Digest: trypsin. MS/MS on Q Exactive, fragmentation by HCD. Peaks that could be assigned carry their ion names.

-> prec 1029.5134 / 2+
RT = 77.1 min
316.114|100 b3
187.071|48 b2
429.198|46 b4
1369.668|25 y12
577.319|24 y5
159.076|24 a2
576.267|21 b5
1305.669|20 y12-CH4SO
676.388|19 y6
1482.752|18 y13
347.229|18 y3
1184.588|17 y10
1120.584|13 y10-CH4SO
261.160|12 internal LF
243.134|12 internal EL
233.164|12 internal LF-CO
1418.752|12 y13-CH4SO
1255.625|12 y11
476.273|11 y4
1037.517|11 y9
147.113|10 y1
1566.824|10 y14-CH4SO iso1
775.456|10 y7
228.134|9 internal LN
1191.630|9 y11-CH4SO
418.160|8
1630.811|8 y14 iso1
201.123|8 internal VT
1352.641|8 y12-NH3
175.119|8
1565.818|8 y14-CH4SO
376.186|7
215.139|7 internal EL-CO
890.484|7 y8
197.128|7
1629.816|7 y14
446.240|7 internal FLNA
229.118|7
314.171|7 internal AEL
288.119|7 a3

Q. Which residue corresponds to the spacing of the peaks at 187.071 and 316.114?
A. The two peaks differ by 129.043; this matches glutamate (E), residue mass 129.043.

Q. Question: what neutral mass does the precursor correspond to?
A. M = (m/z − 1.00728) × 2 = 2057.012 Da.

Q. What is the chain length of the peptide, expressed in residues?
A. Residues: 18.

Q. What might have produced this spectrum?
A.
#1 DAELFLNAFM(+15.99)DVVTETVK (99%)

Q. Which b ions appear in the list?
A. b2, b3, b4 and b5.

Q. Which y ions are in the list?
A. y1, y3, y4, y5, y6, y7, y8, y9, y10, y11, y12, y13 and y14.

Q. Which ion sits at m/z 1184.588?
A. m/z 1184.588 = y10; the last 10 residues (FMDVVTETVK), charge 1+.

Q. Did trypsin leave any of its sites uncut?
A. Count: 0.